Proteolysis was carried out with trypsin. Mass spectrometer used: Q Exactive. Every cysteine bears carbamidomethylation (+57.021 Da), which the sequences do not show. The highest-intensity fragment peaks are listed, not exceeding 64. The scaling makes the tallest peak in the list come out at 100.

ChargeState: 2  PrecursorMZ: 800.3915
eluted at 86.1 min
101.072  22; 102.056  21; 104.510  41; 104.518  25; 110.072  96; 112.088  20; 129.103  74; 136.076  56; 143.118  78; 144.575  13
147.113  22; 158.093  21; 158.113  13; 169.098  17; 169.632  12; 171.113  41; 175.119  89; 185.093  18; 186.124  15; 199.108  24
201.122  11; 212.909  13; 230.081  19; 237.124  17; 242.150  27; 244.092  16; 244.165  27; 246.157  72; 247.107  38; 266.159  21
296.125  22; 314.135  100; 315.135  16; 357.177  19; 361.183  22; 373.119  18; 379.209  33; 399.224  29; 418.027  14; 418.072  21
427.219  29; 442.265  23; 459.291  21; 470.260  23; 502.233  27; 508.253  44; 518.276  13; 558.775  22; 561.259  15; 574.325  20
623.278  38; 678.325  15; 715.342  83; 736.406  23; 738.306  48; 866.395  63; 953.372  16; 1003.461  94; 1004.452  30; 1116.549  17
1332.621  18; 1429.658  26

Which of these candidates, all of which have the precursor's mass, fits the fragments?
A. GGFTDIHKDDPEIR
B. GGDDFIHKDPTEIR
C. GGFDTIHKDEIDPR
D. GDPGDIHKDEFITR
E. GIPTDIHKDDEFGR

The answer is GIPTDIHKDDEFGR, option E. Tally of matched b and y ions: 1 for A, 2 for B, 1 for C, 1 for D and 13 for E.

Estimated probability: 99%
Fragment assignments: 102.056 is E immonium; 110.072 is H immonium; 112.088 is R-17 immonium; 143.118 is a2; 158.093 is y1-17; 171.113 is b2; 175.119 is y1; 199.108 is int(PT); 266.159 is int(HK); 296.125 is int(PTD-18); 314.135 is int(PTD); 379.209 is y3; 427.219 is int(IPTD); 502.233 is y8^2+; 508.253 is y4; 558.775 is y9^2+; 623.278 is y5; 715.342 is y12^2+; 738.306 is y6; 866.395 is y7; 1003.461 is y8; 1116.549 is y9; 1332.621 is y11